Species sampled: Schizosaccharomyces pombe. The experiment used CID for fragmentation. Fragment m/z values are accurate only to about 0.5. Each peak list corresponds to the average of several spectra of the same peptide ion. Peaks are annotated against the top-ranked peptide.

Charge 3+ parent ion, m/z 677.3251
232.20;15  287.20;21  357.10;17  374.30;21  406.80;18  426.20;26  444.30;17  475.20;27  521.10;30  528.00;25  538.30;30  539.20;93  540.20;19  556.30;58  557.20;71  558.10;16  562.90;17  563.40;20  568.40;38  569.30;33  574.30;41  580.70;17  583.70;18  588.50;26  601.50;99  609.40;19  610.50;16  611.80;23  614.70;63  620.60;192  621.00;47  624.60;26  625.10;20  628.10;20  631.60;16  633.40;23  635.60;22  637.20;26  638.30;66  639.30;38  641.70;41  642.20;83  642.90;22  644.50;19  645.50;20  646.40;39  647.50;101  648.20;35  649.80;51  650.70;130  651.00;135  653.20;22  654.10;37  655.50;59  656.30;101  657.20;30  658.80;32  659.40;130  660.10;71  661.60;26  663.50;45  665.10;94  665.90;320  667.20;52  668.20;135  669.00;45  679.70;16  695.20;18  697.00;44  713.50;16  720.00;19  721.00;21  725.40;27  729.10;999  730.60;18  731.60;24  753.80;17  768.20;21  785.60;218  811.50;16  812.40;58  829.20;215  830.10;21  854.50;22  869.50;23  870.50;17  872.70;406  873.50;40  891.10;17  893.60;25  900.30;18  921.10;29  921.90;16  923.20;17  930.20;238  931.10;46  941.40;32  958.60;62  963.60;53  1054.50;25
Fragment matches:
y4	475.20
y6 +HI	725.40
y8 +ES	941.40
y9 +I	1054.50
y10++ +M[+15.9949]	601.50
y11++ +V	651.00
y13++ +VG	729.10
y14++ +I	785.60
y15++ +S	829.20
y16++ +S	872.70
y17++ +D	930.20
y17+++	620.60
b3 +NGD	287.20
b6 +SSI	574.30
b7-NH3	656.30
y11-H2O++ or y11-NH3++	642.20
b7-NH3 iso1	657.20
Assignment: NGDSSIVGVM[+15.9949]IESHINEGR
ID confidence: 0.99
Modified residues: oxidation on M10
Formula: C82H136N26O32S
From protein: Phospho-2-dehydro-3-deoxyheptonate aldolase, tyrosine-inhibited (aro4, Q9UT09)
Position in protein: 304-322
Organism: Schizosaccharomyces pombe